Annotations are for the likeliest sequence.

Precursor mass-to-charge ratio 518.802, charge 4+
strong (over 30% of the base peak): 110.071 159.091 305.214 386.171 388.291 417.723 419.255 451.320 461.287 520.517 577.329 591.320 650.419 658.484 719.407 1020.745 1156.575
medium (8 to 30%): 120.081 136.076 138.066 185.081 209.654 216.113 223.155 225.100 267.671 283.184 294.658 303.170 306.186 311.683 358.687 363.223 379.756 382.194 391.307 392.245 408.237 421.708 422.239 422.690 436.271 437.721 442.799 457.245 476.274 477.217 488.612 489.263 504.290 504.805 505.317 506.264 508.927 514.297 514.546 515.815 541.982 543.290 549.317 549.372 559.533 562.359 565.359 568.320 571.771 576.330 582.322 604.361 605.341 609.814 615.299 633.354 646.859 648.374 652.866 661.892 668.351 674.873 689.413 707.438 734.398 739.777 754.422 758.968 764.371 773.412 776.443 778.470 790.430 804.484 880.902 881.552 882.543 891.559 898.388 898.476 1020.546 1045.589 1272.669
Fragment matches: 451.32 -> y1 | 565.36 -> y2 | 283.18 -> y2 2+ | 707.44 -> y4 | 778.47 -> y5 | 891.56 -> y6 | 419.26 -> b1 | 605.34 -> b2 | 591.32 -> b7 2+ | 754.42 -> b11 2+ | 661.89 -> y10-NH3 2+ | 582.32 -> b7-H2O 2+ | 674.87 -> b9-NH3 2+ | 514.30 -> precursor-H2O 4+ | 514.55 -> precursor-NH3 4+ | 461.29 -> int. PLHI | 110.07 -> imm(H) | 159.09 -> imm(W) | 305.21 -> whole tag
Putative IDs:
#1 (+304.21)-NWQTPLHIAAANK(+304.21), confident
Calculated monoisotopic mass: 2071.1824 Da; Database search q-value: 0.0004; Taxon: Homo sapiens; Order not fixed by the main ion series: Q3-H7

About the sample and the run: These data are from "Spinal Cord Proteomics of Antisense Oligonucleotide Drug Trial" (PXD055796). The sample derives from Homo sapiens. Enzyme used for proteolysis: trypsin. The fragmentation method was HCD, and the measurements were made on Orbitrap Astral.